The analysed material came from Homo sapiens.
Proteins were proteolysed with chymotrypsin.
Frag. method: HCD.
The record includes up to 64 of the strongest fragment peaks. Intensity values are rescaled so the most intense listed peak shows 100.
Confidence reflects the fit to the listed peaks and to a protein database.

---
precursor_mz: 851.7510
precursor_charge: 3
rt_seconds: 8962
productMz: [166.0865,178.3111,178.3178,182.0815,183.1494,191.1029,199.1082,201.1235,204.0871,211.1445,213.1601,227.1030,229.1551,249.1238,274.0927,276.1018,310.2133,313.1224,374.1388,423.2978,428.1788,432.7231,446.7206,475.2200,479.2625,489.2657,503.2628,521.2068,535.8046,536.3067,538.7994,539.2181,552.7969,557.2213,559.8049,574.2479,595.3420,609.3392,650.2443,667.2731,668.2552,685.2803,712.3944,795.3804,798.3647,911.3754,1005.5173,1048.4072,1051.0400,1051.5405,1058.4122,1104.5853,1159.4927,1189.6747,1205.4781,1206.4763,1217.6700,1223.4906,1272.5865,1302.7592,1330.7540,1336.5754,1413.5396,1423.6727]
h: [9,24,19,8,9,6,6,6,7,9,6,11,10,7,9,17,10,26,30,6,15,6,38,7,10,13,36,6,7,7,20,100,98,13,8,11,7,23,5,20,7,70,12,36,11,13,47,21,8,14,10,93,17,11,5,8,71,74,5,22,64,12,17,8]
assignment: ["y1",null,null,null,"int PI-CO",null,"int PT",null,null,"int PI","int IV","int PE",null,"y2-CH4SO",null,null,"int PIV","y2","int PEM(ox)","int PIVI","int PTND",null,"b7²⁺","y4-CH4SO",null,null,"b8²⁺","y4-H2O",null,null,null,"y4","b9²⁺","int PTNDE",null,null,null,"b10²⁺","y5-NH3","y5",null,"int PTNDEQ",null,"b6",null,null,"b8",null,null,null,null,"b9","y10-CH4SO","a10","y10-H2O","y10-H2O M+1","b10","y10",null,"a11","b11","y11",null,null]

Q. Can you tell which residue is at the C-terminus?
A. Phenylalanine, F.

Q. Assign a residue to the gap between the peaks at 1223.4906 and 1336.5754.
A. Subtraction gives 113.0848, which matches the residue mass of leucine or isoleucine (L/I) (113.0841).

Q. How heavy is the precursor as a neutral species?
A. From (m/z − 1.00728) × 3 we get 2552.231 Da.

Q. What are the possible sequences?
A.
* SERQFFPIVIIPTNDEQPEM(ox)F (confident)

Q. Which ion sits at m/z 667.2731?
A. The ion at m/z 667.2731 is y5, corresponding to the last 5 residues (QPEMF), charge 1+.

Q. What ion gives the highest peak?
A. You are looking at y4 at m/z 539.2181, which corresponds to the last 4 residues (PEMF), charge 1+.

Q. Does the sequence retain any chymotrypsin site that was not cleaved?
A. Missed cleavage count: 1; located after F5.